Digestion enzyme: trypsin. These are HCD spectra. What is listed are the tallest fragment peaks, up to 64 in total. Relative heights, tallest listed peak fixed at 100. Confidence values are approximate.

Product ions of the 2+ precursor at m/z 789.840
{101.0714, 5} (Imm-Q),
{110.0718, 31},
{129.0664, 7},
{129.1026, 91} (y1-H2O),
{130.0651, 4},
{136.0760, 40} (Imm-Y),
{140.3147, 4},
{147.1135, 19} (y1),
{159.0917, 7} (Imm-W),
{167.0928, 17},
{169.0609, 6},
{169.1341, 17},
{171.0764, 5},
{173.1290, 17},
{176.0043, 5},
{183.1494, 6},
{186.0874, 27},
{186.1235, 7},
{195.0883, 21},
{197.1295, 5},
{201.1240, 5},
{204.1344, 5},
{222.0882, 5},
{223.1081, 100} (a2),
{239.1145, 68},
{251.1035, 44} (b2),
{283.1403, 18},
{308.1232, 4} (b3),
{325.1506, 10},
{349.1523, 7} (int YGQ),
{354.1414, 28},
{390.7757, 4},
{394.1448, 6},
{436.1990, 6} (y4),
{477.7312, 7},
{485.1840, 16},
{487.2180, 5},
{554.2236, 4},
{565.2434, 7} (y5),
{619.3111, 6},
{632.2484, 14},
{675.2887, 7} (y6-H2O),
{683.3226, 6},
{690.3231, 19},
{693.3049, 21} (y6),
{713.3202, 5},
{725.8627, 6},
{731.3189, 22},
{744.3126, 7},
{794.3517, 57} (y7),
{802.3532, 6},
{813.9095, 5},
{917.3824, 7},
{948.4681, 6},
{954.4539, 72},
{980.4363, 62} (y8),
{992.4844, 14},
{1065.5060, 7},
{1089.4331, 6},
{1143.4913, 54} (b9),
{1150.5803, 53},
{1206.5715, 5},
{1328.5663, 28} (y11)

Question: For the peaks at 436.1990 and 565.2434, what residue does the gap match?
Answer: The residue matching the gap of 129.0444 is glutamate (E), residue mass 129.0426.

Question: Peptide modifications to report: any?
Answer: None to report.

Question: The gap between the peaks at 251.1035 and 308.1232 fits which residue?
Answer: Between the peaks lies a gap of 57.0197, matching glycine (G), for which the residue mass is 57.0215.

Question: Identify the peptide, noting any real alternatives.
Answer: {"SYGQYWTQEDSSK": 0.99}

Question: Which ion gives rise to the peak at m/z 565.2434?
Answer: The peak at m/z 565.2434 is assigned to y5, which represents the last 5 residues (EDSSK), charge 1+.

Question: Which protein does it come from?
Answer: Centrosome-associated protein ALMS1 (ALMS1, Q8TCU4), residues 393 to 405.